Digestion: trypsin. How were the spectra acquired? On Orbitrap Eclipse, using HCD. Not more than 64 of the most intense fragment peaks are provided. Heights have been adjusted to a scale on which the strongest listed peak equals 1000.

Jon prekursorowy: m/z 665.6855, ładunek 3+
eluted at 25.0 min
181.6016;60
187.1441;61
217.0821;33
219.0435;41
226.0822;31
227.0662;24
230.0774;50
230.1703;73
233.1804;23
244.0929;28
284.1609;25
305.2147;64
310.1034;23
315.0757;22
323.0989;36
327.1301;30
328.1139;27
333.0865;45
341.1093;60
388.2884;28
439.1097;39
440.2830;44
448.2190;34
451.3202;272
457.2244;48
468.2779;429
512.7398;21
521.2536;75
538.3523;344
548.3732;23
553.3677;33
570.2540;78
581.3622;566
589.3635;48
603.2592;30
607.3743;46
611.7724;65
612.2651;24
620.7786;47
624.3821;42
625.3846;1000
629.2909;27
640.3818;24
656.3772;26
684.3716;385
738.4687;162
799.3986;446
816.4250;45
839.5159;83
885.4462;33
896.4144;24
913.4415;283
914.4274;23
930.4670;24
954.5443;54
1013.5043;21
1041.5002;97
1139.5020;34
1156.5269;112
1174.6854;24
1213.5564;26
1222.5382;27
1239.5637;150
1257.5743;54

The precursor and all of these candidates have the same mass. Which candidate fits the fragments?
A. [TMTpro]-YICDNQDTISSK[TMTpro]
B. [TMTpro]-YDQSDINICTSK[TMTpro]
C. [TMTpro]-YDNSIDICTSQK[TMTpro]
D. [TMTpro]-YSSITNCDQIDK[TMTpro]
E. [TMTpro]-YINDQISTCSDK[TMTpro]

The answer is A, [TMTpro]-YICDNQDTISSK[TMTpro]. Matched b and y ion counts: 14 for A, 3 for B, 2 for C, 2 for D and 3 for E.

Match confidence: 0.99
Fragment ions:
217.08: int DT
219.04: int CD
230.08: int DN
244.09: int QD
305.21: whole tag
333.09: int CDN
440.28: a1
451.32: y1
468.28: b1
538.35: y2
553.37: a2
581.36: b2
607.37: y3-H2O
625.38: y3
656.38: a3
684.37: b3
738.47: y4
799.40: b4
839.52: y5
885.45: a5
896.41: b5-NH3
913.44: b5
954.54: y6
1013.50: a6
1041.50: b6
1139.50: b7-NH3
1156.53: b7
1239.56: b8-H2O
1257.57: b8